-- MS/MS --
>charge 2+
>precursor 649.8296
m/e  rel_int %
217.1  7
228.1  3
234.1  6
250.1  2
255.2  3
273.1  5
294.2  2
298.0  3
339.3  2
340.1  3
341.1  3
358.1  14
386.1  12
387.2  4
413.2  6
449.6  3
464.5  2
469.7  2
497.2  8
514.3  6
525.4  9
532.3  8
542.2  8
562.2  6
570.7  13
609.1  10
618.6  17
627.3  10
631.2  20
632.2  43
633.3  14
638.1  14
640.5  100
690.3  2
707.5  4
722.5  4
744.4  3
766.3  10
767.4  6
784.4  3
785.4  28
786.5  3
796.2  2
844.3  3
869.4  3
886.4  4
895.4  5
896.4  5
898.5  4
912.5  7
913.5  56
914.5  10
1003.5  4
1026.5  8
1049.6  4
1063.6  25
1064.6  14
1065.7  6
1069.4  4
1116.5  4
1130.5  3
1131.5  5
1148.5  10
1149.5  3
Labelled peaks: y2 at 250.1, y3 at 413.2, y4 at 542.2, y6 at 785.4, y7 at 913.5, y8 at 1026.5, y9(2+) at 570.7, b3 at 273.1, b4 at 386.1, b5 at 514.3, b8 at 886.4, b10 at 1148.5, y7-18 at 895.4, b3-18 at 255.2, b5-17 at 497.2, b8-17 at 869.4, b10-18 at 1130.5, b10-17 at 1131.5, a4 at 358.1, p-18(2+) at 640.5, b4 M+1 at 387.2, y6 M+1 at 786.5, y7 M+1 at 914.5, b10 M+1 at 1149.5
Best candidate: GTNIQENEYVK[Label:2H(4)] [0.99]
Formula: C55H83[2H]4N15O21; Theoretical neutral mass: 1297.6452 Da; Precursor mass error: -0.4 ppm; Intensity explained: 51%; Backbone bonds with an ion: 8 of 10; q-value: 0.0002; Protein match: Protein pelota homolog (PELO, Q9BRX2); Location: 85-95; Observed mass: 1297.645 Da; Order not shown by the fragments: G1-T2, E6-N7

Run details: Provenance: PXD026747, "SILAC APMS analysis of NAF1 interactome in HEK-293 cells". organism=Homo sapiens. The digest was prepared with trypsin. Tandem mass spectra were obtained on LTQ Orbitrap Elite. Fragment tolerance: 0.5 m/z.